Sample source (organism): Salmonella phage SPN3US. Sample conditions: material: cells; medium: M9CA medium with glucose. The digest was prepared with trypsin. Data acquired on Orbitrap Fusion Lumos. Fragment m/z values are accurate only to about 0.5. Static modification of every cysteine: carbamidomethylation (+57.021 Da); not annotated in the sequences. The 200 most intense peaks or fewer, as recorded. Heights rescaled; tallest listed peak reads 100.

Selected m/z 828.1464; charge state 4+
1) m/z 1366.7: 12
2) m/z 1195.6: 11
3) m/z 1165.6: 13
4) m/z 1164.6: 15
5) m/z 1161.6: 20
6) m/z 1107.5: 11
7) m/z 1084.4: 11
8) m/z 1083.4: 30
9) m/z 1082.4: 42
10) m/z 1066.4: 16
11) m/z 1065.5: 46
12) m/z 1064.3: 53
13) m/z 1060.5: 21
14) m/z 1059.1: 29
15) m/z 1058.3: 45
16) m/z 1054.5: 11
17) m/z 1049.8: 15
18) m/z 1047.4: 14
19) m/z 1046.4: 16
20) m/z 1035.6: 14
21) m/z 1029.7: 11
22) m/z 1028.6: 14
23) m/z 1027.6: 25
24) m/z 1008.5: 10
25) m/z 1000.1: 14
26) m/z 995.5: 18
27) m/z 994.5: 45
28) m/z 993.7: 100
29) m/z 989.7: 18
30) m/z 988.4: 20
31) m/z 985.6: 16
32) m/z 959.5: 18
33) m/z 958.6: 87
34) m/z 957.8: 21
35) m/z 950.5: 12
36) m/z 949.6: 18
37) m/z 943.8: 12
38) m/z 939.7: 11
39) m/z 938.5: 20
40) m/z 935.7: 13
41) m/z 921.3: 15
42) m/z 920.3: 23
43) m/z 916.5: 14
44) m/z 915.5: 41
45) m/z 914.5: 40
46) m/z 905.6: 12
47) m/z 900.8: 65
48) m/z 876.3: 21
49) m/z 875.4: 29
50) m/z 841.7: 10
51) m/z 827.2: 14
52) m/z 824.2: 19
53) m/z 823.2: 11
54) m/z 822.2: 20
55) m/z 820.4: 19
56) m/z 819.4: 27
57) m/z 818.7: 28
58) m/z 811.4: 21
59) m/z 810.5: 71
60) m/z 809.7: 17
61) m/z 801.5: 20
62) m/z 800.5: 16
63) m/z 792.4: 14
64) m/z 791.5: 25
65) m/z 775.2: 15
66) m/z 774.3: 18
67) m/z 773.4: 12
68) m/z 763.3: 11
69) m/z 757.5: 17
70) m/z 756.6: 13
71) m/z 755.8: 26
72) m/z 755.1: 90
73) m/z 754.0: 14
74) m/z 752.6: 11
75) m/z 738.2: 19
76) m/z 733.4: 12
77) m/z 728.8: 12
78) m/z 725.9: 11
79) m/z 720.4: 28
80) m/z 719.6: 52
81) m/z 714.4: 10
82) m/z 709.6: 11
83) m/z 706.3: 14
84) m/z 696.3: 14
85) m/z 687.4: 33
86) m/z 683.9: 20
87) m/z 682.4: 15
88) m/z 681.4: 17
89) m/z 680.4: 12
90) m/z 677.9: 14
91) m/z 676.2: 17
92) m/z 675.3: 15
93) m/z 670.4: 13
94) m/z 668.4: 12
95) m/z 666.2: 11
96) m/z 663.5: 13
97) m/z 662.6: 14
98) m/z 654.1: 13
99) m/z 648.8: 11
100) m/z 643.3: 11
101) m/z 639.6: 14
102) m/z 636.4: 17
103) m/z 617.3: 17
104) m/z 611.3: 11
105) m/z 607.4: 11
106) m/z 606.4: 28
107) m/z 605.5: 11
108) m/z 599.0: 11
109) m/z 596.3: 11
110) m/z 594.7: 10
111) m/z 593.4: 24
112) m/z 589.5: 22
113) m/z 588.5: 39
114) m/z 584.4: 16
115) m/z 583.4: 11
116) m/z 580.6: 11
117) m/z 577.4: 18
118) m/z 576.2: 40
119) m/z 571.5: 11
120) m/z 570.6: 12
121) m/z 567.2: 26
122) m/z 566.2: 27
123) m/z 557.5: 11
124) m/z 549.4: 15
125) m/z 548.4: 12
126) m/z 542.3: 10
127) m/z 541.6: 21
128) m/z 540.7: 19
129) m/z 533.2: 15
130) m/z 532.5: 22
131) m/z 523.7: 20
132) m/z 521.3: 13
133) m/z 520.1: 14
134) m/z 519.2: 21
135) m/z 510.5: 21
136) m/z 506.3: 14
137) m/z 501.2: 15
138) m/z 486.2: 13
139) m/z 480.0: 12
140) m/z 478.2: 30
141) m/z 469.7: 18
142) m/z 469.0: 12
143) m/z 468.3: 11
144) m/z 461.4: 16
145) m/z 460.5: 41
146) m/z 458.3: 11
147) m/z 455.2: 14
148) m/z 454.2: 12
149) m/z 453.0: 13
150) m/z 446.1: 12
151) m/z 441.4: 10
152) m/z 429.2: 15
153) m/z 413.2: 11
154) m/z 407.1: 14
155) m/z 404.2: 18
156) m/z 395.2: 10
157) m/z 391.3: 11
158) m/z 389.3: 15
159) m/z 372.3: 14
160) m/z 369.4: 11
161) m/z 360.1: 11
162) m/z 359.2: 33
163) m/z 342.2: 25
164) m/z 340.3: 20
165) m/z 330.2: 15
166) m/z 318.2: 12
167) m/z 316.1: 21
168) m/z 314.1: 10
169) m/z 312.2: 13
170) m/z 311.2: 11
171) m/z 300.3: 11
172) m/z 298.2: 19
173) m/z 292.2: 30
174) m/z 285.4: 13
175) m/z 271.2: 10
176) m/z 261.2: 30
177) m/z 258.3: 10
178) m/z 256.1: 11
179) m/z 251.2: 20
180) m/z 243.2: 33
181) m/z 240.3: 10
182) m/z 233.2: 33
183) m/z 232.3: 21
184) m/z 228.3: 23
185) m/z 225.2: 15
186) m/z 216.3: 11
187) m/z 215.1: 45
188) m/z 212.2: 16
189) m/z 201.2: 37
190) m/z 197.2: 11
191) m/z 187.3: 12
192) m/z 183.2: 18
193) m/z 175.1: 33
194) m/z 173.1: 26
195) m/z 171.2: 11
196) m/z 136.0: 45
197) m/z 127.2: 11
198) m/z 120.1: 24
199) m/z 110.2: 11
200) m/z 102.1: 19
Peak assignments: 136.0 imm(Y) | 175.1 y1 | 215.1 a2 | 243.2 b2 | 271.2 y2-NH3 | 359.2 y3 | 360.1 y3 M+1 | 429.2 b4 | 460.5 y4 | 461.4 y4 M+1 | 566.2 b5 | 588.5 y5 | 670.4 y6-NH3 | 681.4 b6 | 687.4 y6 | 719.6 y13^2 | 738.2 b7 | 755.1 y14^2 | 800.5 y7 | 900.8 y16^2 | 914.5 y8 | 915.5 y26^3 | 938.5 b9 | 993.7 y18^2 | 1027.6 y9 | 1028.6 y9 M+1 | 1058.3 y19^2 | 1082.4 b11 | 1083.4 b11 M+1 | 1164.6 y10 | 1165.6 y10 M+1 | 1195.6 b12 | 1366.7 y12
Proposed sequence: ELGEHN[Deamidated]GAEGSLEADYQAASDHLNLVQTALR
Reliability: 0.90
Monoisotopic mass: 3308.5545 Da; Bond coverage: 22 of 30